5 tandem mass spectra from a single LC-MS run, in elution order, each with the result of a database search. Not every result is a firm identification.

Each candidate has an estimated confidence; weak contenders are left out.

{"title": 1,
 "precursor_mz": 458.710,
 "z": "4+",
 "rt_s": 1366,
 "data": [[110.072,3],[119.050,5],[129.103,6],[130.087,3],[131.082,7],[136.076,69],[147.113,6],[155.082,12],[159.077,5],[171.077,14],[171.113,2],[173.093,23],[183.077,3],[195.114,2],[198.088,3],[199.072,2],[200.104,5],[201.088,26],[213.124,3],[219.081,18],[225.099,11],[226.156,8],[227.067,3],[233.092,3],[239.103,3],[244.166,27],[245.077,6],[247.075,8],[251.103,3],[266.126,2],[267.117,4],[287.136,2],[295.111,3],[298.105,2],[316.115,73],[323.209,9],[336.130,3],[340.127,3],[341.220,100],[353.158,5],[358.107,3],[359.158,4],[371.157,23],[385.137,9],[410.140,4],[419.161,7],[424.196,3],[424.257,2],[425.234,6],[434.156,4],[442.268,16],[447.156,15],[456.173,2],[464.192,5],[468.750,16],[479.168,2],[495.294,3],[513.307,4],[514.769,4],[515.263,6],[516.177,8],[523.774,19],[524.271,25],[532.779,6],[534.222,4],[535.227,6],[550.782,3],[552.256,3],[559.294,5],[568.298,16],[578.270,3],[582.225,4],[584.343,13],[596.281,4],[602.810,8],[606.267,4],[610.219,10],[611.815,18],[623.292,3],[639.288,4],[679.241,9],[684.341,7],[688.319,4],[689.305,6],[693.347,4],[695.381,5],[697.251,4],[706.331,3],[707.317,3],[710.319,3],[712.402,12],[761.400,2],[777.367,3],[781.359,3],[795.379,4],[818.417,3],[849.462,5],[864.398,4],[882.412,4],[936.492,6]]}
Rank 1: AEDMYSAQSHQAATPPK, good
Modifications: none
Explained intensity: 79%
Observed mass: 1830.811 Da
Order not shown by the fragments: A1-E2
Ions assigned: 147.113 -> y1 +K | 244.166 -> y2 +P | 341.220 -> y3 +P | 171.113 -> y3^2 | 442.268 -> y4 +T | 513.307 -> y5 +A | 584.343 -> y6 +A | 712.402 -> y7 +Q | 849.462 -> y8 +H | 425.234 -> y8^2 | 936.492 -> y9 +S | 468.750 -> y9^2 | 532.779 -> y10^2 +Q | 568.298 -> y11^2 +A | 611.815 -> y12^2 +S | 693.347 -> y13^2 +Y | 201.088 -> b2 +AE | 316.115 -> b3 +D | 447.156 -> b4 +M | 610.219 -> b5 +Y | 697.251 -> b6 +S | 129.103 -> y1-18 | 130.087 -> y1-17 | 226.156 -> y2-18 | 323.209 -> y3-18 | 424.257 -> y4-18 | 213.124 -> y4-17^2 | 495.294 -> y5-18 | 695.381 -> y7-17 | 523.774 -> y10-18^2 | 524.271 -> y10-17^2 | 559.294 -> y11-18^2 | 602.810 -> y12-18^2 | 684.341 -> y13-18^2 | 183.077 -> b2-18 | 298.105 -> b3-18 | 679.241 -> b6-18 | 173.093 -> a2 | 419.161 -> a4 | 582.225 -> a5 | 131.082 -> int. SA-28 | 159.077 -> int. SA | 195.114 -> int. PP | 200.104 -> int. AQ | 219.081 -> int. DM-28 | 225.099 -> int. SH | 227.067 -> int. ED-18 | 233.092 -> int. YS-18 | 245.077 -> int. ED | 247.075 -> int. DM | 251.103 -> int. YS | 266.126 -> int. HQ | 267.117 -> int. MY-28 | 287.136 -> int. SAQ | 295.111 -> int. MY | 353.158 -> int. QSH | 410.140 -> int. DMY | 424.196 -> int. AQSH | 110.072 -> imm(H) | 136.076 -> imm(Y)

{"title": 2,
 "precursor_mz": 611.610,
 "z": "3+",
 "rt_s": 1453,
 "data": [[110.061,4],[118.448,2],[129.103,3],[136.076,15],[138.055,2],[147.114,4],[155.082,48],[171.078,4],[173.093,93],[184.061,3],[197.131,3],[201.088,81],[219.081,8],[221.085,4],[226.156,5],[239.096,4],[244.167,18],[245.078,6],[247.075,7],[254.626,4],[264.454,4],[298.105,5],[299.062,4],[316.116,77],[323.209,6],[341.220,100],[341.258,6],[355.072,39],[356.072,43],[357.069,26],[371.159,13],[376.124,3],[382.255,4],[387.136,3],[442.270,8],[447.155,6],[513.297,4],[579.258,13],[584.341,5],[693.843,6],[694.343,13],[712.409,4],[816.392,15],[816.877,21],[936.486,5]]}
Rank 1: AEDMYSAQ[Deamidated]SHQAATPPK, good
Modifications: deamidation on Q8
Explained intensity: 65%
Observed mass: 1831.808 Da
Order not shown by the fragments: A1-E2, Y5-Q8, S9-H10
Ions assigned: 147.114 -> y1 +K | 244.167 -> y2 +P | 341.220 -> y3 +P | 442.270 -> y4 +T | 513.297 -> y5 +A | 584.341 -> y6 +A | 712.409 -> y7 +Q | 936.486 -> y9 +SH | 693.843 -> y13^2 | 816.877 -> y15^2 +DM | 201.088 -> b2 +AE | 316.116 -> b3 +D | 447.155 -> b4 +M | 129.103 -> y1-18 | 226.156 -> y2-18 | 323.209 -> y3-18 | 298.105 -> b3-18 | 173.093 -> a2 | 219.081 -> int. DM-28 | 245.078 -> int. ED | 247.075 -> int. DM | 136.076 -> imm(Y)

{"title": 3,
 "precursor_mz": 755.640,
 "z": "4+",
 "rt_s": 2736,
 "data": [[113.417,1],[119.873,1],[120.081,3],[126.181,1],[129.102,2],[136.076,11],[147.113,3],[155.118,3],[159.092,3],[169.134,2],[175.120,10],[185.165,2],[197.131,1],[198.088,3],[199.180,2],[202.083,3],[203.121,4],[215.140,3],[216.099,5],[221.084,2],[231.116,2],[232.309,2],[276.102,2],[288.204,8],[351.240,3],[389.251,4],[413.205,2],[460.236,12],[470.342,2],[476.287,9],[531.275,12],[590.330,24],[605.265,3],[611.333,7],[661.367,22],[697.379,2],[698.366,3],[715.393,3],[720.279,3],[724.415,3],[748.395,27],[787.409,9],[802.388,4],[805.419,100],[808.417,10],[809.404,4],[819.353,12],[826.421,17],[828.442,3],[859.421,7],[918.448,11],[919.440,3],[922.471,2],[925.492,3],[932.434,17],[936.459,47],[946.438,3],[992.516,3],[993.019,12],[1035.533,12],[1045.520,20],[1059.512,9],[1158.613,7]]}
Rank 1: VPSEGAYDIILPRATANSQVMGSANSTLR at M+1, good
Modifications: none
Explained intensity: 75%
Observed mass: 3018.531 Da (M+1 peak)
Order not shown by the fragments: V1-P2, S3-E4, G5-D8, P12-Q19
Ions assigned: 175.120 -> y1 +R | 288.204 -> y2 +L | 389.251 -> y3 +T | 476.287 -> y4 +S | 590.330 -> y5 +N | 661.367 -> y6 +A | 748.395 -> y7 +S | 805.419 -> y8 +G | 936.459 -> y9 +M | 1035.533 -> y10 +V | 197.131 -> b2 +VP | 413.205 -> b4 +SE | 819.353 -> b8 | 932.434 -> b9 +I | 1045.520 -> b10 +I | 1158.613 -> b11 +L | 992.516 -> b19^2 | 787.409 -> y8-18 | 918.448 -> y9-18 | 919.440 -> y9-17 | 922.471 -> y18-17^2 | 697.379 -> b13-18^2 | 169.134 -> a2 | 198.088 -> int. SQ-18 | 202.083 -> int. NS | 203.121 -> int. VM-28 | 215.140 -> int. TL | 216.099 -> int. SQ | 231.116 -> int. VM | 276.102 -> int. MGS | 136.076 -> imm(Y) | 993.019 -> b19^2 13C

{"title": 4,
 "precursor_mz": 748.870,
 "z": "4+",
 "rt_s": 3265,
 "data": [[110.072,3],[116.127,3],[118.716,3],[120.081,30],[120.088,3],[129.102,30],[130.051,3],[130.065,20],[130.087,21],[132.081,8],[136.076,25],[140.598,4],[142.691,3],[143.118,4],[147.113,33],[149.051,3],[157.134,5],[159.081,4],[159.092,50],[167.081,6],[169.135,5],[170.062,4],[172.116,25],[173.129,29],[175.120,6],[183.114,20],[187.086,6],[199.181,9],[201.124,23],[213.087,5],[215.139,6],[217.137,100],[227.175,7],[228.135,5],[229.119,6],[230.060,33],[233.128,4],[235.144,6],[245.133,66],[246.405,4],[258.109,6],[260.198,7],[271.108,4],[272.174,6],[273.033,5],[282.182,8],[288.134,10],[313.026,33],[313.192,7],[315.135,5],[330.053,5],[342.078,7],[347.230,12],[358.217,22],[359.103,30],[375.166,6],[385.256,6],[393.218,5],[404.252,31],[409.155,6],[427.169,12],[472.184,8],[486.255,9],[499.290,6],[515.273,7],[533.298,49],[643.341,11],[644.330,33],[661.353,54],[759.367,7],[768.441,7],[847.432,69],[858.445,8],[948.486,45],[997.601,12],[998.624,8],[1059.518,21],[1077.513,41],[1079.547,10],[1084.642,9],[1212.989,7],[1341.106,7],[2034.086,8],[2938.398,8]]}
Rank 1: MLLADQ[Deamidated]GQSWKEEVVTVETWQEGSLK, tentative; else MLLADQGQ[Deamidated]SWKEEVVTVETWQEGSLK, tentative
The site of the modification is ambiguous.
Observed mass: 2991.451 Da
Ions assigned (top candidate): 147.113 -> y1 +K | 260.198 -> y2 +L | 347.230 -> y3 +S | 404.252 -> y4 +G | 533.298 -> y5 +E | 661.353 -> y6 +Q | 847.432 -> y7 +W | 948.486 -> y8 +T | 245.133 -> b2 +ML | 358.217 -> b3 +L | 129.102 -> y1-18 | 130.087 -> y1-17 | 643.341 -> y6-18 | 644.330 -> y6-17 | 1059.518 -> y9-18 | 217.137 -> a2 | 173.129 -> int. VT-28 | 183.114 -> int. VT-18 | 199.181 -> int. LL-28 | 201.124 -> int. VT | 227.175 -> int. LL | 229.119 -> int. EV | 258.109 -> int. QE | 288.134 -> int. TW | 486.255 -> int. KEEV | 159.092 -> imm(W)

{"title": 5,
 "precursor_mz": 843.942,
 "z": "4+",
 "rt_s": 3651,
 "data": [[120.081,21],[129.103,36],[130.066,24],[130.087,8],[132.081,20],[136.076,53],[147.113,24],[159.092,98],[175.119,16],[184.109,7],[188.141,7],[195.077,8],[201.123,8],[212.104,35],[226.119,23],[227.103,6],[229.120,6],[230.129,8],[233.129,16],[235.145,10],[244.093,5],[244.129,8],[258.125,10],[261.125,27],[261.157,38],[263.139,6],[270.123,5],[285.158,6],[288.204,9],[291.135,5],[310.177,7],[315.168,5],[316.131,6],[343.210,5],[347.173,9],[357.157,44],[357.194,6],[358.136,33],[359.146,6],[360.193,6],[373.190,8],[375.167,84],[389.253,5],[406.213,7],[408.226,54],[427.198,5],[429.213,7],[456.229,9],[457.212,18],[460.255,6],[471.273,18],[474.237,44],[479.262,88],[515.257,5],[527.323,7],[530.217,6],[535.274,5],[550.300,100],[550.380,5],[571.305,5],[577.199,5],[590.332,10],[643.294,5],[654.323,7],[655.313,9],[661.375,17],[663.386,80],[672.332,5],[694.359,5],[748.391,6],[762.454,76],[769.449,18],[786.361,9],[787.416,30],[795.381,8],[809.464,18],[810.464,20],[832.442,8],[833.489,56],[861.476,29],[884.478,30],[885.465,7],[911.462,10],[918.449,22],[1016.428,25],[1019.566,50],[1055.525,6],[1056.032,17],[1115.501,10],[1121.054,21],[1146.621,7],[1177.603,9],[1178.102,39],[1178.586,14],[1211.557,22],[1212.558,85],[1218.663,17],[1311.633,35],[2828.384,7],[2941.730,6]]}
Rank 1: AKDLVELDPEVEGTKPSATEMIWAVLAAFNK, firm
Modifications: none
Explained intensity: 41%
Observed mass: 3371.739 Da
Order not shown by the fragments: A1-D3, L4-V5, E6-L7, P9-E20
Ions assigned: 147.113 -> y1 +K | 261.157 -> y2 +N | 408.226 -> y3 +F | 479.262 -> y4 +A | 550.300 -> y5 +A | 663.386 -> y6 +L | 762.454 -> y7 +V | 833.489 -> y8 +A | 1019.566 -> y9 +W | 315.168 -> b3 +AKD | 527.323 -> b5 +LV | 769.449 -> b7 +EL | 884.478 -> b8 +D | 1055.525 -> b20^2 | 1121.054 -> b21^2 +M | 1177.603 -> b22^2 +I | 129.103 -> y1-18 | 130.087 -> y1-17 | 244.129 -> y2-17 | 357.194 -> int. WAV | 120.081 -> imm(F) | 159.092 -> imm(W)

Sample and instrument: Taxon: Homo sapiens. The proteins had been digested by trypsin. The technique used to fragment the peptides was HCD.